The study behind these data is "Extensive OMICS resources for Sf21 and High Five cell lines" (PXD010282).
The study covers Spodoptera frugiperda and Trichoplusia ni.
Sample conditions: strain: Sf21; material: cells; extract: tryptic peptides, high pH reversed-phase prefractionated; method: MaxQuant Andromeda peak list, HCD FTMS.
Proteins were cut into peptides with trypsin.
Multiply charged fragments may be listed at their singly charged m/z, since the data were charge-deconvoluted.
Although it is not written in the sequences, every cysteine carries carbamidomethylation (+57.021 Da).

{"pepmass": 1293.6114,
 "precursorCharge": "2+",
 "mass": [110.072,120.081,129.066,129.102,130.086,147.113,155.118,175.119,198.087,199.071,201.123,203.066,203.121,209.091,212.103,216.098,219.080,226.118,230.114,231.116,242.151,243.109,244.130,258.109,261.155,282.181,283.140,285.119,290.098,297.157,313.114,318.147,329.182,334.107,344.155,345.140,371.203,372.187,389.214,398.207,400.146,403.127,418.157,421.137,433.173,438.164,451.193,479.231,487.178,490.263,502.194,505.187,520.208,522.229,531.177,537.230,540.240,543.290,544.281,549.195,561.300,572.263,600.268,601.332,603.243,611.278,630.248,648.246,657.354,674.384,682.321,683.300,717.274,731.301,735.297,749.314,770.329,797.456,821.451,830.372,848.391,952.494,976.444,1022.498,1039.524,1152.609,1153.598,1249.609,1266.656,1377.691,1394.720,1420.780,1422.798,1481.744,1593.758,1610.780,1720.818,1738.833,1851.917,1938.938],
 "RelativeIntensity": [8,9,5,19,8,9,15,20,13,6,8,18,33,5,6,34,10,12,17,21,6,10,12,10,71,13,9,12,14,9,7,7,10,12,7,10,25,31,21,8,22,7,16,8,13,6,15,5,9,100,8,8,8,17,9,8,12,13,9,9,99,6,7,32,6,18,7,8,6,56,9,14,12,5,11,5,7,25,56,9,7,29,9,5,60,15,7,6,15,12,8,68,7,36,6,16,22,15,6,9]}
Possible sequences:
  VMSDSQSLQESQNLSMFLATQNK - very high
Modified residues: none
Molecular formula: C107H176N30O40S2
Monoisotopic mass: 2585.2102 Da
Error: -0.7 ppm
Share of listed intensity explained: 69%
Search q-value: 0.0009
Measured neutral mass: 2585.208 Da
Residues whose order the peaks leave open: V1-M2, Q6-S7
Ions assigned:
490.263: y4
561.300: y5
261.155: y2
1039.524: y9
821.451: y7
674.384: y6
1481.744: y13
216.098: SQ internal
203.121: a2
372.187: y3-NH3
952.494: y8
371.203: y3-H2O
1720.818: y15-H2O
231.116: b2
389.214: y3
129.102: y1-H2O
203.066: SD internal
230.114: TQ internal
418.157: SDSQ internal
1610.780: y14
1266.656: y11
1152.609: y10
1738.833: y15
290.098: SDS internal
198.087: SQ-H2O internal
543.290: y5-H2O
433.173: b4
334.107: MSD internal
244.130: y2-NH3
1377.691: y12-NH3
735.297: b7
258.109: QE internal
243.109: QN internal
329.182: QSL internal
345.140: QES internal
219.080: MS internal
147.113: y1
976.444: b9
830.372: b8-H2O
120.081: immonium F
520.208: b5
201.123: SL internal
130.086: y1-NH3
421.137: MSDS internal
502.194: b5-H2O
1394.720: y12
344.155: TQN internal
318.147: b3
630.248: b6-H2O
848.391: b8
1593.758: y14-NH3
1851.917: y16
242.151: LQ internal
212.103: TQ-H2O internal
657.354: y6-NH3
479.231: LSMF internal
1022.498: y9-NH3